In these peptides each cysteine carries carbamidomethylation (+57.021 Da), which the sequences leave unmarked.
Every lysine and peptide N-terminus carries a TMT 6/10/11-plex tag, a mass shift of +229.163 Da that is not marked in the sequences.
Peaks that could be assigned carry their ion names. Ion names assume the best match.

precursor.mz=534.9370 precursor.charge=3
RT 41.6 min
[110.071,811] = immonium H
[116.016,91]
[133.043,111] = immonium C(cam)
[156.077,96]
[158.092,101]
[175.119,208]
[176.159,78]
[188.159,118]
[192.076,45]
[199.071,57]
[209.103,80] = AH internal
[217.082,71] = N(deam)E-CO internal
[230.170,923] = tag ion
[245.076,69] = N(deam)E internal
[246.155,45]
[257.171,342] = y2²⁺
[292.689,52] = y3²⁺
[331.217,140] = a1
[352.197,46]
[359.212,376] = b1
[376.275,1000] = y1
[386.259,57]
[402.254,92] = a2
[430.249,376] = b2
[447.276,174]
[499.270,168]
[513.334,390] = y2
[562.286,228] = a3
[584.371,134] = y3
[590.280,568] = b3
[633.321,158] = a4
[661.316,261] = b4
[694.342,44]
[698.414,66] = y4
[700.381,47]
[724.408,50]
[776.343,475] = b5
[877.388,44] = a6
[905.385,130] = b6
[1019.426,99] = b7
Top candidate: EACAN(deam)ENAHK
Certainty: 99%
Chemical formula: C60[13C]8H109N17[15N]2O23S; Calculated mass: 1601.7874 Da; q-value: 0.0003; Organism: Homo sapiens; Observed mass: 1601.789 Da

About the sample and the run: The sample was sourced from Homo sapiens. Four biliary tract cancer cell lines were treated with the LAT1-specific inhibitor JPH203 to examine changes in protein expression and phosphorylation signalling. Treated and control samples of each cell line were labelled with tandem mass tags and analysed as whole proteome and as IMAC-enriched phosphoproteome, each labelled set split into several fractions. The peptides come from proteins digested with trypsin. Which instrument? Q Exactive.